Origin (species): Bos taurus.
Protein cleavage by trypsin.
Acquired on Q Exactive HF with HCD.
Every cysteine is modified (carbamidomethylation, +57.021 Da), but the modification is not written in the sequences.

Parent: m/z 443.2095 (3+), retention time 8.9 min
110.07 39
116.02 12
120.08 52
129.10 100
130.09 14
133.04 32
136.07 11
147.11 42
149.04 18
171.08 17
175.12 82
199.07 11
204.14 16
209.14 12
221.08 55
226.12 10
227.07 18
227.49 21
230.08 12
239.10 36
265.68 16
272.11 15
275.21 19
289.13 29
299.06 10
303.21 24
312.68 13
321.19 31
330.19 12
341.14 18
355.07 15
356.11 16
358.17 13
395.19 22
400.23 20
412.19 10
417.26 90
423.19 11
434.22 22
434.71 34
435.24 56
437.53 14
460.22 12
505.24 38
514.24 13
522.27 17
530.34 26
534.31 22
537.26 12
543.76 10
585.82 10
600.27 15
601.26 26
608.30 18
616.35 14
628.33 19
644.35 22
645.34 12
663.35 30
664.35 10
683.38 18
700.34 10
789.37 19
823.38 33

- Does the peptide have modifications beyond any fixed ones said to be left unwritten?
  No modification to report.

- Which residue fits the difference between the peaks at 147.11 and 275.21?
  Between the peaks lies a gap of 128.10, matching lysine (K), for which the residue mass is 128.09.

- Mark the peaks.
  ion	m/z
y_1-H2O	129.10
y_3	435.24
Imm-F	120.08
y_1	147.11
b_5	505.24
y_6	823.38
Imm-C(cam)	133.04
y_5	663.35
y_4	534.31
y_2	275.21
b_4-NH3	341.14
b_4-NH3++	171.08
y_10++	600.27
y_1-NH3	130.09
prec-NH3+++	437.53
b_4	358.17
y_8++	514.24
y_5-H2O	645.34
int. DGG	230.08
b_2-H2O	226.12
y_6++	412.19

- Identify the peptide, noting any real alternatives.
  KDGGFCEVCKK - confident

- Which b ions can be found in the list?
  b4 and b5.

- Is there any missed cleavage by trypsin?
  The sequence shows 2: after K1 and K10.

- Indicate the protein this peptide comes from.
  Prosaposin (PSAP, P26779), residues 405 to 415.

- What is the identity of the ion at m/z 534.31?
  Ion y_4 is the peak at m/z 534.31: the last 4 residues (VCKK), charge 1+.